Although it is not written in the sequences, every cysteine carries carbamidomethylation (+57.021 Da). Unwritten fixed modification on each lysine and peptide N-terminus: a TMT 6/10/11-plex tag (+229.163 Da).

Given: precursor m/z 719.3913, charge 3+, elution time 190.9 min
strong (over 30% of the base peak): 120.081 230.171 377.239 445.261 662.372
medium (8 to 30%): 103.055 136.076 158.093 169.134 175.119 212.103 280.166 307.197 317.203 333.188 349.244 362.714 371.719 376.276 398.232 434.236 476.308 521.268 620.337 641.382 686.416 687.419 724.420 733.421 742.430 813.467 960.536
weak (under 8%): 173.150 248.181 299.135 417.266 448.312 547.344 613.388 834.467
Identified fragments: y1 +R = 175.119; y3 +SA = 333.188; y4 +T = 434.236; y5 +S = 521.268; y6 +V = 620.337; y7 +I = 733.421; y8 +T = 834.467; b1 +S = 317.203; b2 +Q = 445.261; b4 +PV = 641.382; b5 +T = 742.430; b6 +A = 813.467; b7 +F = 960.536; y1-NH3 = 158.093; b5-H2O = 724.420; a2 = 417.266; a4 = 613.388; immonium F = 120.081; cleaved tag = 230.171
Peptide: SQPVTAFFSQTIVSTSAR - 0.99
Precursor mass error: +2.1 ppm
Matched intensity: 60%
Residues whose order the peaks leave open: P3-V4, F8-Q10, S16-A17

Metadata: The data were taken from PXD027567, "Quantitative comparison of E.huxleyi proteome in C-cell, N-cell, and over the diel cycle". The biological material was derived from Emiliania huxleyi. Proteins were digested with trypsin. Instrument = Q Exactive HF; fragmentation = HCD.